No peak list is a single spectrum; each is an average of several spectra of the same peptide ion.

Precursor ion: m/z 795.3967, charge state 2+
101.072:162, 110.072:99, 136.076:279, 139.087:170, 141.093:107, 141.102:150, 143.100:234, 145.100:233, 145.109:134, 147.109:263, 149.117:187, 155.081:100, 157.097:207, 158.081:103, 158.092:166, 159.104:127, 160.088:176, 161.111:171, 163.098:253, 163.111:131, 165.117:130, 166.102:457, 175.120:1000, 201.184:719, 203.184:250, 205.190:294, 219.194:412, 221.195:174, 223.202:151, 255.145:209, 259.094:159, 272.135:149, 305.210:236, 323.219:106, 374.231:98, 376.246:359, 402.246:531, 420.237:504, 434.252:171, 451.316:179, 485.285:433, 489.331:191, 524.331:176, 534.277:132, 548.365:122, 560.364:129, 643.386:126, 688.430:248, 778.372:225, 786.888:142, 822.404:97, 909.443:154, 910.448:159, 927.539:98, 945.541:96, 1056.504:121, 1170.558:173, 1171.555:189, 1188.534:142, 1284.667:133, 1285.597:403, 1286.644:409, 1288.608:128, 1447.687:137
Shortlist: {"(itraq8)-DNFSAAYDLNR": "confident"}
Modified residues: an iTRAQ 8-plex tag on the N-terminus
Monoisotopic mass: 1588.7788 Da
Explained peaks:
101.072:162 "none", 110.072:99 "none", 136.076:279 "imm. Y", 139.087:170 "none", 141.093:107 "none", 141.102:150 "none", 143.100:234 "none", 145.100:233 "none", 145.109:134 "none", 147.109:263 "none", 149.117:187 "none", 155.081:100 "none", 157.097:207 "none", 158.081:103 "none", 158.092:166 "y1-NH3", 159.104:127 "none", 160.088:176 "none", 161.111:171 "none", 163.098:253 "none", 163.111:131 "none", 165.117:130 "none", 166.102:457 "none", 175.120:1000 "y1", 201.184:719 "none", 203.184:250 "none", 205.190:294 "none", 219.194:412 "none", 221.195:174 "none", 223.202:151 "none", 255.145:209 "none", 259.094:159 "none", 272.135:149 "y2-NH3", 305.210:236 "tag ion", 323.219:106 "none", 374.231:98 "none", 376.246:359 "none", 402.246:531 "y3", 420.237:504 "b1", 434.252:171 "none", 451.316:179 "none", 485.285:433 "none", 489.331:191 "none", 524.331:176 "none", 534.277:132 "b2", 548.365:122 "none", 560.364:129 "none", 643.386:126 "none", 688.430:248 "none", 778.372:225 "none", 786.888:142 "p-NH3++", 822.404:97 "y7", 909.443:154 "y8", 910.448:159 "b6", 927.539:98 "none", 945.541:96 "none", 1056.504:121 "y9", 1170.558:173 "y10", 1171.555:189 "y10 13C", 1188.534:142 "b8", 1284.667:133 "none", 1285.597:403 "none", 1286.644:409 "none", 1288.608:128 "none", 1447.687:137 "none"

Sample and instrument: The sample originates from Escherichia coli. Peptides were fragmented with HCD.